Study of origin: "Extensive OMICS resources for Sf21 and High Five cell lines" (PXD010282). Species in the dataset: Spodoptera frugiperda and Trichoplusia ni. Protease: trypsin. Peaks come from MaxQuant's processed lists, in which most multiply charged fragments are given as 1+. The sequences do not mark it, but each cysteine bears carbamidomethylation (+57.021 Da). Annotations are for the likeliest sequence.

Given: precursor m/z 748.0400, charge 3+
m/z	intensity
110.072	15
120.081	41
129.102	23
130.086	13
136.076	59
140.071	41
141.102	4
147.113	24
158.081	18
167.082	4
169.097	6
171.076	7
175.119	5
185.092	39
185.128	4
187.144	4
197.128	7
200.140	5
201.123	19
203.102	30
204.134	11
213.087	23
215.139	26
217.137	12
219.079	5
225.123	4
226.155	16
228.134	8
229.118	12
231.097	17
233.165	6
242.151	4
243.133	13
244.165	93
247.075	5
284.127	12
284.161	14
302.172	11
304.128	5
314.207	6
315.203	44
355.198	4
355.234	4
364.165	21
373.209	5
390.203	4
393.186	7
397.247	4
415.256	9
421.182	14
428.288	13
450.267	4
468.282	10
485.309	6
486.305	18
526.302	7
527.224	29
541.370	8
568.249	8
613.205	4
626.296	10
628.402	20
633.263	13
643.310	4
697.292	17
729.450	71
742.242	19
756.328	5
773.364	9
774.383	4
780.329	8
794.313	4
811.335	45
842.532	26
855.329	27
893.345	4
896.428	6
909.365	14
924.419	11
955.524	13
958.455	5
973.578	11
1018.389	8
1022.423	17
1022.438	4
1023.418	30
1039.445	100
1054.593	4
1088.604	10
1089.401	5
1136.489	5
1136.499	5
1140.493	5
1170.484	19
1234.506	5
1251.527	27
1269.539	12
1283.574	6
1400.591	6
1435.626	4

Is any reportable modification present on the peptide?
None to report.

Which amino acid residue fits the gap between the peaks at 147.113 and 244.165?
Difference 97.052, in line with proline (P) (residue mass 97.053).

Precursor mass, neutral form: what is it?
2241.098 Da, where the mass equals 3 times (m/z − 1.00728).

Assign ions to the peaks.
147.11 y1 +K; 244.17 y2 +P; 315.20 y3 +A; 428.29 y4 +L; 541.37 y5 +L; 628.40 y6 +S; 729.45 y7 +T; 842.53 y8 +I; 973.58 y9 +M; 1088.60 y10 +D; 231.10 b2 +ET; 1269.54 b11; 1400.59 b12 +M; 129.10 y1-H2O; 130.09 y1-NH3; 226.16 y2-H2O; 213.09 b2-H2O; 633.26 b6-H2O; 780.33 b7-H2O; 909.37 b8-H2O; 1023.42 b9-H2O; 1136.50 b10-H2O; 1251.53 b11-H2O; 203.10 a2; 284.16 ITS-H2O internal; 302.17 ITS internal; 314.21 SLL internal; 415.26 ITSL internal; 421.18 PGEH internal; 568.25 PGEHF internal; 697.29 PGEHFE internal; 110.07 H immonium; 120.08 F immonium

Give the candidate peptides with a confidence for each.
1. ETPGEHFENLDMITSLLAPK 0.99